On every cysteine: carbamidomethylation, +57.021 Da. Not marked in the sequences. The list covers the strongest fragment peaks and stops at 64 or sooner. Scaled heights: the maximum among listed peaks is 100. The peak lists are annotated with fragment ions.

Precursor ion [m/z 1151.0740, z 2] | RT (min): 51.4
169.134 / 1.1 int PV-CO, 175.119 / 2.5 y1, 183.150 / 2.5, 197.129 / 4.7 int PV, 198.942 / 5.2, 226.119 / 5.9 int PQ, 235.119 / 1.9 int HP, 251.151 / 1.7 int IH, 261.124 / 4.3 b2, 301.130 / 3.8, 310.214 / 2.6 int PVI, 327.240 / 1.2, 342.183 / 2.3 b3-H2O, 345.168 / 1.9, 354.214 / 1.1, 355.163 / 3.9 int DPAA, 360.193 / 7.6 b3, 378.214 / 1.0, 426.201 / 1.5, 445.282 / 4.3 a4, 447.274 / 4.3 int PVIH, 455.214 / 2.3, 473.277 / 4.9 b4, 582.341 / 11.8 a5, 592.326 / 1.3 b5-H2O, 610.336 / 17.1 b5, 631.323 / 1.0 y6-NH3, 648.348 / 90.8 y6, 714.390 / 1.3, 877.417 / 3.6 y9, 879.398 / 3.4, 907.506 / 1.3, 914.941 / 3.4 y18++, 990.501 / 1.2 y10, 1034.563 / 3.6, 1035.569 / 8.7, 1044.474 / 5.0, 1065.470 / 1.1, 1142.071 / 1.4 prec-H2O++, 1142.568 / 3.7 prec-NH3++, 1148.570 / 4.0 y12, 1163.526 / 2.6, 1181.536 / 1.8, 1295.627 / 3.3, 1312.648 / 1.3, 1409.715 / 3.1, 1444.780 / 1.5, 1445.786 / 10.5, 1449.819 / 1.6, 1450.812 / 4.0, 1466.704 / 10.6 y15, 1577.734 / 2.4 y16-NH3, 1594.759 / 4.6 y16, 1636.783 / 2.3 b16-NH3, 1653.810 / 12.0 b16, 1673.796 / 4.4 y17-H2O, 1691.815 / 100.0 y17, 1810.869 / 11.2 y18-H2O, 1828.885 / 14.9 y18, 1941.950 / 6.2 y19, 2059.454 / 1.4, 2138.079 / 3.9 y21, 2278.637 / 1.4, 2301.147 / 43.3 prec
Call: YPVIHPQGNFGTIGGDPAAAYR [near certain, 99%]
Elemental formula: C105H153N29O30; Monoisotopic mass: 2300.1338 Da; Explained intensity: 84%; Protein match: DNA gyrase subunit A (gyrA, A0A0B7GWI4); Measured neutral mass: 2300.133 Da

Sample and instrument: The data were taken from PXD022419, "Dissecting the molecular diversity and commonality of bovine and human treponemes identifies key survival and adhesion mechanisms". Conditions of this sample: organism: Treponema phagedenis; material: cell pellet. Protease for the digest: trypsin. Instrument = Q Exactive.